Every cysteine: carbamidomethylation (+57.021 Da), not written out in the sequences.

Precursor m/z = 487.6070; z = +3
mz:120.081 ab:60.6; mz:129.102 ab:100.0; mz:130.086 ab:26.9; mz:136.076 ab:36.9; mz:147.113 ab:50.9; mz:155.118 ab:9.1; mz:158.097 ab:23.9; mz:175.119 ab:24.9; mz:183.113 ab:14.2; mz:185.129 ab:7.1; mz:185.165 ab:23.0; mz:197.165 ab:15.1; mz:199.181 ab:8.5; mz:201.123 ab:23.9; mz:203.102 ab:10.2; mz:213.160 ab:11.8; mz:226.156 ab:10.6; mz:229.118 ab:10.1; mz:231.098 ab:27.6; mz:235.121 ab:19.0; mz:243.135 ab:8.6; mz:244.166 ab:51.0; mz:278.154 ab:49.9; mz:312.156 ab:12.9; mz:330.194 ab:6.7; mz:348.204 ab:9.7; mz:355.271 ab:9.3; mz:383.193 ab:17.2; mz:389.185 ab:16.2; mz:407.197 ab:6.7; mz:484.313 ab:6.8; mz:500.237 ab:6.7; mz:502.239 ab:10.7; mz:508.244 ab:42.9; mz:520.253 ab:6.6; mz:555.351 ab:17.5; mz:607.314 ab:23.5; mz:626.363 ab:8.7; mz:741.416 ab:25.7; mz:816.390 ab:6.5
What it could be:
#1 KIIEAADLVTEMK (99%)
Modifications: none | Chemical formula: C64H113N15O21S | Share of listed intensity explained: 44% | Bond coverage: 9 of 12 | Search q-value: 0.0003 | Taxon: Treponema denticola | Neutral mass: 1459.799 Da | Stretches of unproven order: K1-I3, A6-D7
Ions assigned: y1 = 147.11 | y2 = 278.15 | y3 = 407.20 | y4 = 508.24 | y5 = 607.31 | b3 = 355.27 | b4 = 484.31 | b5 = 555.35 | b7 = 741.42 | y1-H2O = 129.10 | y1-NH3 = 130.09 | y3-H2O = 389.19

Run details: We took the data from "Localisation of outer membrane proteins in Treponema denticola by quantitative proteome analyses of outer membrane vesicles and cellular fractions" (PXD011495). The specimen is from Treponema denticola ATCC 35405. The sample: strain: ATCC 35405. The digest was prepared with trypsin. These are HCD spectra acquired on Q Exactive.